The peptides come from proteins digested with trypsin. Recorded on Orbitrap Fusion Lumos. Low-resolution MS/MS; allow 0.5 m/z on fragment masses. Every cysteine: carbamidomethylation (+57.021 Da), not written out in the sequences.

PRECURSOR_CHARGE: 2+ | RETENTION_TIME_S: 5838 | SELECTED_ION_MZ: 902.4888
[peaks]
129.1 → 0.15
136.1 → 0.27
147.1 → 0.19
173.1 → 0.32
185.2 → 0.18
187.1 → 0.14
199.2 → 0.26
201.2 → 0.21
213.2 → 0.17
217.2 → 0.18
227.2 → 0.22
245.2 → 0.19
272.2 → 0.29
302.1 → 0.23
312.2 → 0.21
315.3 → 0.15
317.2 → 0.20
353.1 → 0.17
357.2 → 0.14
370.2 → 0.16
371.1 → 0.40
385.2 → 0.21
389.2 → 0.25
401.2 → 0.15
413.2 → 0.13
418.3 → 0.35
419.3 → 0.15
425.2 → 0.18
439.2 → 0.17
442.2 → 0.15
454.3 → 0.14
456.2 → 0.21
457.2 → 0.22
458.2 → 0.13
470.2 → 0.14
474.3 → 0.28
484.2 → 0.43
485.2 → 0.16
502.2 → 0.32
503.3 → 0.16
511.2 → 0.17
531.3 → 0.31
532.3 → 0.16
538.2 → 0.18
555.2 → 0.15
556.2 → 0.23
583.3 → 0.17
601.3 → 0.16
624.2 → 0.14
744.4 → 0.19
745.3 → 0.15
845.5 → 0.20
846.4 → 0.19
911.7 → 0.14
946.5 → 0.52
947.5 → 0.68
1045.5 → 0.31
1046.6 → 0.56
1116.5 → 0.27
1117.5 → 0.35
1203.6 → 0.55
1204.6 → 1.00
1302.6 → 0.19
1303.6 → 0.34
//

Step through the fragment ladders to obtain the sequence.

The precursor at m/z 902.4888 with charge 2+ has a neutral mass of 1802.963 Da.

y series, C-terminal end first, starting from the mass of water plus a proton (19.018):
y1 147.1: +128.1 = K/Q
y3 317.2: +170.1 = a gap (could be A + V, or G + L/I, in either order)
y4 418.3: +101.1 = T
y5 531.3: +113.0 = L/I
y7 744.4: +213.1 = a gap (could be G + R, or N + V, in either order)
y8 845.5: +101.1 = T
y9 946.5: +101.0 = T
y10 1045.5: +99.0 = V
y11 1116.5: +71.0 = A
y12 1203.6: +87.1 = S
y13 1302.6: +99.0 = V
Gap between the last y ion and the whole peptide (MH+): 501.4 = an unresolved gap

Here is the b series, read from the N-terminus and starting from a proton (1.007):
b2 173.1: +172.1 = a gap (could be A + T, or D + G, in either order)
b3 302.1: +129.0 = E
b4 389.2: +87.1 = S
b5 502.2: +113.0 = L/I
b6 601.3: +99.1 = V

Result: <172.1>ESLVSAVTT<213.1>LT<170.1>(K/Q), incomplete where a mass is shown. I and L are not distinguished.

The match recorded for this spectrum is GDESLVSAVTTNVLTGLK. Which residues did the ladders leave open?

- GD: calculated 172.048, observed 172.1
- NV: calculated 213.111, observed 213.1
- GL: calculated 170.106, observed 170.1
The peptide's calculated mass is 1802.963 Da.

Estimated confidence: very strong
Fragment matches:
mz,ion
129.1,y1-H2O
147.1,y1
173.1,b2
302.1,b3
317.2,y3
371.1,b4-H2O
389.2,b4
401.2,y4-NH3
418.3,y4
474.3,a5 or y9++
484.2,b5-H2O
485.2,b5-H2O 13C
502.2,b5
531.3,y5
583.3,b6-H2O
601.3,b6
744.4,y7
845.5,y8
946.5,y9
1045.5,y10
1116.5,y11
1203.6,y12
1302.6,y13